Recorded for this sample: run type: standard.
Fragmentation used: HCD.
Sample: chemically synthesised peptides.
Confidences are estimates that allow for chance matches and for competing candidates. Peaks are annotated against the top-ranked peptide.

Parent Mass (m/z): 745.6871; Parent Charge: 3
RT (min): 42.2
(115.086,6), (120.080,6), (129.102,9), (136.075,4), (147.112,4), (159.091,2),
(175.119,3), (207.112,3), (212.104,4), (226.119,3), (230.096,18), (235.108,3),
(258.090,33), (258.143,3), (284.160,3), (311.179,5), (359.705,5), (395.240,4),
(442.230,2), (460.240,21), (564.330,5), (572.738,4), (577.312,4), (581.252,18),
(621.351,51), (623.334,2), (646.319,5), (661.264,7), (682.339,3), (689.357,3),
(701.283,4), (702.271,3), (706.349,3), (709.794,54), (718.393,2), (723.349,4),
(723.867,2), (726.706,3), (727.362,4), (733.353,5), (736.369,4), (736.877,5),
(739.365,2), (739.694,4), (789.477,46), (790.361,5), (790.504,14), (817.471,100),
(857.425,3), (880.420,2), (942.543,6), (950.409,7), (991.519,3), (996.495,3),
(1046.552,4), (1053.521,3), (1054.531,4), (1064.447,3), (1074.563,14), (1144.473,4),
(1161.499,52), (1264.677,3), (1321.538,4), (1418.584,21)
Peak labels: 120.080 [immonium F]; 129.102 [y1-H2O]; 147.112 [y1]; 159.091 [immonium W]; 212.104 [int. PN]; 230.096 [int. PC[Carbamidomethyl]-CO]; 258.090 [int. PC[Carbamidomethyl]]; 258.143 [y2-H2O]; 311.179 [b5^2+]; 359.705 [b6^2+]; 442.230 [y4-H2O]; 460.240 [y4]; 564.330 [b4]; 572.738 [y10-NH3^2+]; 581.252 [y10^2+]; 621.351 [b5]; 646.319 [y5]; 661.264 [y11^2+]; 701.283 [y12-NH3^2+]; 702.271 [int. PNC[Carbamidomethyl]GSW]; 709.794 [y12^2+]; 723.349 [b12^2+]; 733.353 [y6]; 789.477 [a7]; 817.471 [b7]; 950.409 [y8]; 1064.447 [y9]; 1074.563 [b9]; 1144.473 [y10-NH3]; 1161.499 [y10]; 1321.538 [y11]; 1418.584 [y12]
Assignment: RIFFGPVPC[Carbamidomethyl]PNC[Carbamidomethyl]GSWPSEK
Confidence: 99%
Formula: C101H147N27O27S2
Calculated monoisotopic mass: 2234.0401 Da
Mass error: -0.3 ppm